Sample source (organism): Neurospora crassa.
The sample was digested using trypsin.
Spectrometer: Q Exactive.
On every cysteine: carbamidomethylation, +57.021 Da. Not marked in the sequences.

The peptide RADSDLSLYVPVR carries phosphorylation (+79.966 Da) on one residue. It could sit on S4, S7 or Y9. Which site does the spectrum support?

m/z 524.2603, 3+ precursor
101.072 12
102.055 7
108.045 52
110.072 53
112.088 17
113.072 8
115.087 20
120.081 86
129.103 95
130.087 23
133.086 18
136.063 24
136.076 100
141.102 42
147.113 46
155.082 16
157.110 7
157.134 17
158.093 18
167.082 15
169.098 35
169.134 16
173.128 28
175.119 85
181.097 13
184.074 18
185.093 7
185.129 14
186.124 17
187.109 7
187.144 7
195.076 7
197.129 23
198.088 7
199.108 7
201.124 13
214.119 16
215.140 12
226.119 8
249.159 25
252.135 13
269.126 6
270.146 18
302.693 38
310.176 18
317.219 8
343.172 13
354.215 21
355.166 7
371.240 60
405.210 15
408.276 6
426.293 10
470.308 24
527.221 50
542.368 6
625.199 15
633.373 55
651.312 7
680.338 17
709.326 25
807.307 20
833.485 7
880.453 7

Answer: S4 (RADS(ph)DLSLYVPVR). The signal assigned to b5 at 625.199 and y7 at 833.485 is compatible with S4 and not with S7. Evidence: b5 at 625.199, y5 at 633.373 and y7 at 833.485. Fits S4. Does not fit Y9.

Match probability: 99%
Interpreted peaks: Imm-Y 136.08, y1 175.12, y3 371.24, y5 633.37, b5-98 527.22, y4 470.31, y3-17 354.22, b7-18 807.31, y1-17 158.09, y3^2 186.12, Imm-R-17 112.09, b5 625.20, b3 343.17, y7 833.49, y1-18 157.11